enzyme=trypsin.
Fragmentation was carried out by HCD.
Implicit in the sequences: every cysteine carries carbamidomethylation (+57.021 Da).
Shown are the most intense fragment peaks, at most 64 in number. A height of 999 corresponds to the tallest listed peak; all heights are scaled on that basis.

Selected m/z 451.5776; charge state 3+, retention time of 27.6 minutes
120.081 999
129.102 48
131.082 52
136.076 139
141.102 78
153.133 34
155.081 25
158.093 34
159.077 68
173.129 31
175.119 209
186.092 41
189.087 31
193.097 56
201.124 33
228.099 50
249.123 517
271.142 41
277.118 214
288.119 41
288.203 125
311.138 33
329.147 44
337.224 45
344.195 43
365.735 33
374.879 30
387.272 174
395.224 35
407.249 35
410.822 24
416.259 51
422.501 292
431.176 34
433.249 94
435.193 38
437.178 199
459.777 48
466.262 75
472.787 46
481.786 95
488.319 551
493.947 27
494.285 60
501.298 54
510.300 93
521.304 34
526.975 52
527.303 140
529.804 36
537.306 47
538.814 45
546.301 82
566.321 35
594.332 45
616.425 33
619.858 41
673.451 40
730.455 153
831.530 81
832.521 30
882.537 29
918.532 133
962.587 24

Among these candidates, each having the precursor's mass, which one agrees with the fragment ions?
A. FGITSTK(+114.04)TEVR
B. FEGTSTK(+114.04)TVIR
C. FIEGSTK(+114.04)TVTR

Candidate B, FEGTSTK(+114.04)TVIR. Number of matched b and y ions: 1 for A, 14 for B and 1 for C.

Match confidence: very high, 99%
Fragment annotation:
- imm F, 120.08
- int(GT-CO), 131.08
- y1-NH3, 158.09
- int(GT), 159.08
- int(TV-CO), 173.13
- y1, 175.12
- int(TS), 189.09
- int(TV), 201.12
- a2, 249.12
- b2, 277.12
- int(EGT), 288.12
- y2, 288.20
- int(TK(+114.04)), 344.20
- y5 2+, 365.74
- y3, 387.27
- y6-H2O 2+, 407.25
- y6 2+, 416.26
- b4, 435.19
- y7 2+, 459.78
- y4, 488.32
- y8-H2O 2+, 501.30
- y8 2+, 510.30
- y9-H2O 2+, 529.80
- y9 2+, 538.81
- y10-H2O 2+, 594.33
- y5, 730.46
- y6, 831.53
- y6 iso1, 832.52
- y7, 918.53